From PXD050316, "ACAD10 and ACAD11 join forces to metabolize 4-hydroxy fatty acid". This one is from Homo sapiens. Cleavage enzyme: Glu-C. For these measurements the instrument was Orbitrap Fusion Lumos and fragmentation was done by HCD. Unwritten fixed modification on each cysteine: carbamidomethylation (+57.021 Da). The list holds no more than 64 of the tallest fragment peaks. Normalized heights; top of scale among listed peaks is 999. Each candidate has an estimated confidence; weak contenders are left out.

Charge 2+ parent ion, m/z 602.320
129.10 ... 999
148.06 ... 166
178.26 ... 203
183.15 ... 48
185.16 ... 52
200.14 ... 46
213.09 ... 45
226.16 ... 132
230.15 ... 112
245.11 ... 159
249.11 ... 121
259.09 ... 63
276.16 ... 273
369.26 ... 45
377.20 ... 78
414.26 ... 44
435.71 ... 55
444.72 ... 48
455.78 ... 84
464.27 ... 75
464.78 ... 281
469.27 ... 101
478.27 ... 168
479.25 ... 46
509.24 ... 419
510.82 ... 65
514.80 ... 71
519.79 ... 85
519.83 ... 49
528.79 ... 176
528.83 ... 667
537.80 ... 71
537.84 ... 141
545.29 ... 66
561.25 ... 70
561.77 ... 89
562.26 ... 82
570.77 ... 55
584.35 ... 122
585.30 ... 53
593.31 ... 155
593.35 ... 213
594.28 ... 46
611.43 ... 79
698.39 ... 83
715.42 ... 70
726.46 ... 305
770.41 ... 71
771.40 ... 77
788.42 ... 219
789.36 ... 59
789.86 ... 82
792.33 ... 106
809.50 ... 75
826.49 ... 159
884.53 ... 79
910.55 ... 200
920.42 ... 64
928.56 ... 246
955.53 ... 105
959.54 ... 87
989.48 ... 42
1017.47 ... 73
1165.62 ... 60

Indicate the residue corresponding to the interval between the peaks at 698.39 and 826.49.
Difference 128.10, in line with lysine (K) (residue mass 128.09).

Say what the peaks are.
{"y1": 148.06, "y2": 249.11, "b3": 369.26, "b5": 584.35, "b7": 698.39, "b8": 826.49, "b9": 955.53, "b9(2+)": 478.27, "b10(2+)": 528.79, "b9-18(2+)": 469.27, "b10-18(2+)": 519.79, "a2": 185.16, "parent-18(2+)": 593.31}

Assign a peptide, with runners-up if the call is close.
VIRSQGGKETE, very high

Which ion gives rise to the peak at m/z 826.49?
The ion b8 gives the peak at m/z 826.49; it corresponds to the first 8 residues (VIRSQGGK), charge 1+.